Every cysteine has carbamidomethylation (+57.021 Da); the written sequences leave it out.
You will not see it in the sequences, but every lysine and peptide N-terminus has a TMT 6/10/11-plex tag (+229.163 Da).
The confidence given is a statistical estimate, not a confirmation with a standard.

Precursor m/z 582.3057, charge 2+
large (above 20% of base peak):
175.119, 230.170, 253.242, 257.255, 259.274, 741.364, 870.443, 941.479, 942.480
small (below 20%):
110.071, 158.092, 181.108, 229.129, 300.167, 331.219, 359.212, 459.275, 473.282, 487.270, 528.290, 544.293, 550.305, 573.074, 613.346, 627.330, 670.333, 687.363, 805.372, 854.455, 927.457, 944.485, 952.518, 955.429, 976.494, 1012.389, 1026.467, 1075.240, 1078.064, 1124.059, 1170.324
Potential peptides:
1) EQGM(+15.99)NLAR, 99%
Molecular formula: C44[13C]4H83N14[15N]O16S
Error: +0.1 ppm
From protein: small monomeric GTPase (MGAL_10B039027, A0A8B6HJD2)
Protein's organism: Mytilus galloprovincialis
Residues whose order the peaks leave open: L6-A7
Fragment ions: 158.092 = y_1-17, 175.119 = y_1, 229.129 = y_2-17, 230.170 = tag ion, 331.219 = a_1, 359.212 = b_1, 459.275 = a_2, 473.282 = y_4, 487.270 = b_2, 544.293 = b_3, 550.305 = p-64^2, 627.330 = b_4-64, 805.372 = b_5, 854.455 = b_6-64

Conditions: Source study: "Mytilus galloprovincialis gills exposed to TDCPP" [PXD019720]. Species: Mytilus galloprovincialis. Conditions of this sample: run type: fraction series; material: gills; mixed conditions: control, solvent control (acetone) and TDCPP 10 µg/L at 7 and 28 days; extract: high pH reversed-phase peptide fraction; fraction: fraction 3. Enzyme: trypsin. Data acquired on LTQ Orbitrap Elite.